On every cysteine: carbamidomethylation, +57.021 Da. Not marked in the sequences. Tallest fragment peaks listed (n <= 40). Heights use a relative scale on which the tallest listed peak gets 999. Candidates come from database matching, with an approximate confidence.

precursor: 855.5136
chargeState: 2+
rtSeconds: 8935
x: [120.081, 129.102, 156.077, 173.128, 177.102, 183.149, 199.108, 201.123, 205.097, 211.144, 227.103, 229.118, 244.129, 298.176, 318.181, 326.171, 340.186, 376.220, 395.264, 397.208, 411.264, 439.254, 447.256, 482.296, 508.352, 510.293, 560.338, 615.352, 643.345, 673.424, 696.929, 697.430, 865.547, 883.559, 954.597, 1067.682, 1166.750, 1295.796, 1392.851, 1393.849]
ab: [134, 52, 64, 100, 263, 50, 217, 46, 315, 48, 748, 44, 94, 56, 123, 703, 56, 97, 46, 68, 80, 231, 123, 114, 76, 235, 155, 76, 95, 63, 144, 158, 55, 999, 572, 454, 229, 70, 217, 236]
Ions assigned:
y3+ 376.220
y4+ 447.256
y5+ 560.338
y6+ 673.424
y8+ 883.559
y9+ 954.597
y10+ 1067.682
y11+ 1166.750
y12+ 1295.796
y13+ 1392.851
y13++ 696.929
b2+ 205.097
b3+ 318.181
b6+ 643.345
y1-H2O+ 129.102
y8-H2O+ 865.547
a2+ 177.102
a6+ 615.352
internal LP-CO 183.149
internal PE-CO 199.108
internal EV-CO 201.123
internal LP 211.144
internal PE 227.103
internal EV 229.118
internal PEV 326.171
internal LPE 340.186
internal LAPL 395.264
internal LPEV 439.254
internal PLILA 508.352
internal PEVLA 510.293
Imm-F 120.081
y13++ isotope 697.430
y13+ isotope 1393.849
Proposed peptide: GFLPEVLAPLILATQK (0.99)
Modified residues: none | Molecular formula: C82H136N18O21 | Calculated mass: 1709.0127 Da | Error: -0.1 ppm | Explained intensity: 93% | Bond coverage: 11 of 15 | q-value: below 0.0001 | Precursor neutral mass: 1709.013 Da | Stretches of unproven order: G1-F2, P9-L10, T14-K16

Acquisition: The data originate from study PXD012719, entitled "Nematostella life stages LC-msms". Taxon: Nematostella vectensis. Enzyme used for proteolysis: trypsin. Note that the data were acquired on Q Exactive with HCD fragmentation.